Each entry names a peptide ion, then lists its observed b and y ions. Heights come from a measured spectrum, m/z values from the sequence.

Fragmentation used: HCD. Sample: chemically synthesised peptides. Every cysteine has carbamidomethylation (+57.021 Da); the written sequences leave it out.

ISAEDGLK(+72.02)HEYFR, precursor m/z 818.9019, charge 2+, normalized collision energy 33
175.119 <49.44> <y1>
201.123 <25.12> <b2>
272.160 <5.61> <b3>
322.187 <20.07> <y2>
401.203 <6.41> <b4>
476.238 <15.21> <y6^2>
485.251 <40.65> <y3>
532.780 <7.56> <y7^2>
561.291 <31.05> <y8^2>
573.251 <9.53> <b6>
614.293 <45.26> <y4>
618.804 <22.20> <y9^2>
683.325 <9.92> <y10^2>
686.336 <4.79> <b7>
718.844 <22.66> <y11^2>
751.352 <100.00> <y5>
762.360 <35.23> <y12^2>
951.468 <87.70> <y6>
1023.511 <6.48> <b9>
1064.552 <19.12> <y7>
1121.574 <67.19> <y8>
1236.601 <66.80> <y9>
1315.616 <5.55> <b11>
1365.643 <29.20> <y10>
1436.680 <25.15> <y11>
1523.713 <18.13> <y12>

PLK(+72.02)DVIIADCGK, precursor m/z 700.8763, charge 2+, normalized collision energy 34
147.113 <23.72> <y1>
204.134 <36.67> <y2>
211.144 <59.28> <b2>
364.165 <4.57> <y3>
411.260 <85.01> <b3>
426.265 <2.24> <b7^2>
526.287 <100.00> <b4>
625.356 <55.76> <b5>
738.440 <47.02> <b6>
851.524 <8.39> <b7>
922.561 <3.32> <b8>
1037.588 <2.91> <b9>

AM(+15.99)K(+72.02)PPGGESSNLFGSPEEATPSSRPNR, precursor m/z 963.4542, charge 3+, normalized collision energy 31
175.119 <7.69> <y1>
219.080 <14.51> <b2>
289.162 <0.64> <y2>
315.178 <1.01> <y5^2>
407.220 <5.19> <y7^2>
419.196 <35.25> <b3>
428.697 <0.77> <b8^2>
457.744 <1.15> <y8^2>
493.262 <6.17> <y9^2>
516.249 <1.07> <b4>
542.316 <0.39> <y4>
557.784 <1.90> <y10^2>
613.301 <1.40> <b5>
670.831 <9.39> <y12^2>
714.347 <2.46> <y13^2>
742.858 <2.95> <y14^2>
816.392 <4.07> <y15^2>
872.934 <3.25> <y16^2>
914.480 <1.09> <y8>
929.956 <2.17> <y17^2>
973.472 <1.25> <y18^2>
985.517 <2.31> <y9>
1016.988 <1.80> <y19^2>
1081.509 <1.21> <y20^2>
1110.020 <8.09> <y21^2>
1114.560 <0.81> <y10>
1130.507 <1.04> <b22^2>
1138.531 <6.46> <y22^2>
1187.057 <50.25> <y23^2>
1235.583 <100.00> <y24^2>
1335.641 <8.23> <y25^2>
1340.655 <1.06> <y12>
1357.622 <0.75> <b26^2>
1427.687 <0.27> <y13>
1548.700 <0.64> <b15>
1631.777 <1.23> <y15>

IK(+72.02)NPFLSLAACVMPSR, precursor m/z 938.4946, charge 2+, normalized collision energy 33
175.119 <16.41> <y1>
262.151 <4.74> <y2>
314.207 <100.00> <b2>
359.204 <54.35> <y3>
428.250 <65.77> <b3>
490.244 <31.91> <y4>
589.313 <11.99> <y5>
672.372 <10.10> <b5>
785.456 <3.77> <b6>